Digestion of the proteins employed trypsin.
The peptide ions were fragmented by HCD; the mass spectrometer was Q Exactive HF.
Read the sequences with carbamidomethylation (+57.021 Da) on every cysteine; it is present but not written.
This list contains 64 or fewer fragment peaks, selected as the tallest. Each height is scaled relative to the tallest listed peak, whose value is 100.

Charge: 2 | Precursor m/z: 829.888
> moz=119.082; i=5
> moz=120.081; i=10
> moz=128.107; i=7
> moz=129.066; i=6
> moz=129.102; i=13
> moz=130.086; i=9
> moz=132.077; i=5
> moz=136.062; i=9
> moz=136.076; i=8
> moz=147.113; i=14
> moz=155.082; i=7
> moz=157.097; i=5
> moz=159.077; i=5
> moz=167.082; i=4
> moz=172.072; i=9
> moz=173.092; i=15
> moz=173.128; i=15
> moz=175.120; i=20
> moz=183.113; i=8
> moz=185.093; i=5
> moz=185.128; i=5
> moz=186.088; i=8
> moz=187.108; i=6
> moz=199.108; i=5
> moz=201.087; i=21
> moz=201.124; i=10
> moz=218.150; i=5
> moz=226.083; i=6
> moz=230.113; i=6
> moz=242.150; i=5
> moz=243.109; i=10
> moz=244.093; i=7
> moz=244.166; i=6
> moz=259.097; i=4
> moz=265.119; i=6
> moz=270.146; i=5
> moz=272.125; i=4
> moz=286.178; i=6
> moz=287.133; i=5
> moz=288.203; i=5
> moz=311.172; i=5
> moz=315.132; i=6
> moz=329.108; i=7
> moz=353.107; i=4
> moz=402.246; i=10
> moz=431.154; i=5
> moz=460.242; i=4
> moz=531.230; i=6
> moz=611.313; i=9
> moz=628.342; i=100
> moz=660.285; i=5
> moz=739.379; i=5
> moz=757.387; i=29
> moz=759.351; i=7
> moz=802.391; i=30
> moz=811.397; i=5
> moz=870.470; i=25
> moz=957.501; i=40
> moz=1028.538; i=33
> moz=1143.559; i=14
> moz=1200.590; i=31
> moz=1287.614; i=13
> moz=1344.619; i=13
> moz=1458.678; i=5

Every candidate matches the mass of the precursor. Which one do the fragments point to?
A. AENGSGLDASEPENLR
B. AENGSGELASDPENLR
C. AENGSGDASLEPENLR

Candidate C: AENGSGDASLEPENLR.

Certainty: confident
Explained peaks: 628.342 -> y_5; 957.501 -> y_8; 1028.538 -> y_9; 1200.590 -> y_11; 757.387 -> y_6; 870.470 -> y_7; 201.087 -> b_2; 175.120 -> y_1; 173.128 -> SL-CO internal; 173.092 -> a_2; 1143.559 -> y_10; 1287.614 -> y_12; 1344.619 -> y_13; 201.124 -> SL internal; 402.246 -> y_3; 172.072 -> NG internal; 611.313 -> y_5-NH3; 183.113 -> SL-H2O internal; 244.093 -> EN internal; 315.132 -> b_3; 226.083 -> EN-H2O internal; 1458.678 -> y_14; 288.203 -> y_2; 287.133 -> a_3; 159.077 -> AS internal; 739.379 -> y_6-H2O